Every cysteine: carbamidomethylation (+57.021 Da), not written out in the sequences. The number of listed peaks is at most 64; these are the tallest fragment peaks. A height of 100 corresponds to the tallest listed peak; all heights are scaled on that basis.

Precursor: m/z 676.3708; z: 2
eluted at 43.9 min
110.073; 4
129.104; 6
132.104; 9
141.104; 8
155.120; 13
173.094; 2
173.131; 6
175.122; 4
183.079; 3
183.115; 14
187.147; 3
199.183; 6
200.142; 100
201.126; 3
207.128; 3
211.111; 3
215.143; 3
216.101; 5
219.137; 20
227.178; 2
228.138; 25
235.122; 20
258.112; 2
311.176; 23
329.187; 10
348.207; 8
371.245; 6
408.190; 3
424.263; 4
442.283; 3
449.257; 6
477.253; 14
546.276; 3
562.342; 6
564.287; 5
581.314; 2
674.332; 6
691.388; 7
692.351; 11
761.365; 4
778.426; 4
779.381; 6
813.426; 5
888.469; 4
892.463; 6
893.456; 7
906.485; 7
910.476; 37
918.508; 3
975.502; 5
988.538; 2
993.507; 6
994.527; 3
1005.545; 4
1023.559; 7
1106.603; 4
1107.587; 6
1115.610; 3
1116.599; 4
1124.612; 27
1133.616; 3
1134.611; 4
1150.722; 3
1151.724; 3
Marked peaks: [(132.104, "y1"), (219.137, "y2"), (813.426, "y7"), (910.476, "y8"), (1023.559, "y9"), (1124.612, "y10"), (228.138, "b2"), (329.187, "b3"), (1005.545, "b9"), (1133.616, "b10"), (201.126, "y2-H2O"), (892.463, "y8-H2O"), (893.456, "y8-NH3"), (1106.603, "y10-H2O"), (1107.587, "y10-NH3"), (211.111, "b2-NH3"), (311.176, "b3-H2O"), (424.263, "b4-H2O"), (1115.610, "b10-H2O"), (200.142, "a2"), (187.147, "int. IT-CO"), (207.128, "int. PH-CO"), (215.143, "int. IT"), (216.101, "int. SQ"), (235.122, "int. PH"), (348.207, "int. LPH"), (449.257, "int. TLPH"), (477.253, "int. PHLE"), (564.287, "int. PHLES"), (692.351, "int. PHLESQ"), (110.073, "imm(H)"), (1134.611, "b10 iso1")]
First choice: NITLPHLESQSL
Match confidence: confident
PTMs: none | Formula: C59H98N16O20 | Theoretical neutral mass: 1350.7143 Da | Precursor mass error: +9.4 ppm | Cleavages seen: 7 of 11 | Protein match: m7GpppX diphosphatase (DCPS, Q96C86) | Neutral mass: 1350.727 Da | Order taken from the database: N1-I2, H6-S9

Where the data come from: Organism: Homo sapiens. For these spectra the fragmentation method was HCD.